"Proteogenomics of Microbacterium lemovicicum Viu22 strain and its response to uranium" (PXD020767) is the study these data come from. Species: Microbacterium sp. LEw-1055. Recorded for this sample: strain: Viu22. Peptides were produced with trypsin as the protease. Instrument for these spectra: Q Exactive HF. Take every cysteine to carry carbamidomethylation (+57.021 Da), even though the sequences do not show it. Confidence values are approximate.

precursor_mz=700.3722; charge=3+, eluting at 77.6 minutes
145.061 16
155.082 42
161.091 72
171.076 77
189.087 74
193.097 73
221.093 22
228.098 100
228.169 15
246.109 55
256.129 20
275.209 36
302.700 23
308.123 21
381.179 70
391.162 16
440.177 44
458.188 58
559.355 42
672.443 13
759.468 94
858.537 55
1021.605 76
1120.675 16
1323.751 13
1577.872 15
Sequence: TSGYLPGTSDVYVSLGQVKK
Estimated confidence: 99%
PTMs: none | Calculated monoisotopic mass: 2098.0946 Da | Precursor error: +0.1 ppm | Explained intensity: 87% | Bonds covered: 10 of 19 | Stretches of unproven order: T1-S2, Y4-L5, P6-D10, G16-V18
Annotation: b3-H2O at 228.098 | y7 at 759.468 | b2-H2O at 171.076 | y9 at 1021.605 | b2 at 189.087 | int. GY-CO at 193.097 | a2 at 161.091 | int. PGTSD at 458.188 | b3 at 246.109 | y8 at 858.537 | y5 at 559.355 | int. PG at 155.082 | y2 at 275.209 | int. GY at 221.093 | int. SGY at 308.123 | int. PGT at 256.129 | b4-H2O at 391.162 | int. SG at 145.061 | y10 at 1120.675 | y15 at 1577.872 | int. VK at 228.169 | y6 at 672.443